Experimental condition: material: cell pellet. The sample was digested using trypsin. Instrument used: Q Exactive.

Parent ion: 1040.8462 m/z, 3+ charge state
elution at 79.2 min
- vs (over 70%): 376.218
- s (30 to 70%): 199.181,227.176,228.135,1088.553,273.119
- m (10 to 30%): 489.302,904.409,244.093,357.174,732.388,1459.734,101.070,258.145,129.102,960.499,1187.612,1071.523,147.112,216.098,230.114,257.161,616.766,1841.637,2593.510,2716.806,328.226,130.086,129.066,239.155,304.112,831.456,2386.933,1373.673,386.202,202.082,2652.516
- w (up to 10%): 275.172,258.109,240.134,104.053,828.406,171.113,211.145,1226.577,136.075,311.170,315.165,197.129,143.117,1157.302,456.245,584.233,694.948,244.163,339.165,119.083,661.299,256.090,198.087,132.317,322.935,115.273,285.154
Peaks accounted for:
- y1, 147.112
- y2, 275.172
- y3, 376.218
- y4, 489.302
- y6, 732.388
- y7, 831.456
- y8, 960.499
- y9, 1088.553
- y10, 1187.612
- y13, 1459.734
- b2, 227.176
- b3, 328.226
- b8, 904.409
- y1-H2O, 129.102
- y1-NH3, 130.086
- y2-H2O, 257.161
- y2-NH3, 258.145
- y9-NH3, 1071.523
- a2, 199.181
- int. GA, 129.066
- int. AV-CO, 143.117
- int. AV, 171.113
- int. ASG-H2O, 198.087
- int. SN, 202.082
- int. ASG, 216.098
- int. VQ, 228.135
- int. TQ, 230.114
- int. NE, 244.093
- int. QE, 258.109
- int. SNA, 273.119
- int. NAV, 285.154
- int. TDS, 304.112
- int. ISN, 315.165
- int. VQE-H2O, 339.165
- int. VQE, 357.174
- int. ISNA, 386.202
- int. VQEV, 456.245
- immonium Q, 101.070
- immonium M, 104.053
What it could be:
#1 IITDSMNEMASGAVQISNAVQEVNEITQK | fairly high, 90%
PTMs: none | Elemental formula: C129H218N36O49S2 | Error: +1.7 ppm | Explained intensity: 79% | Bonds covered: 13 of 28 | Neutral mass: 3119.517 Da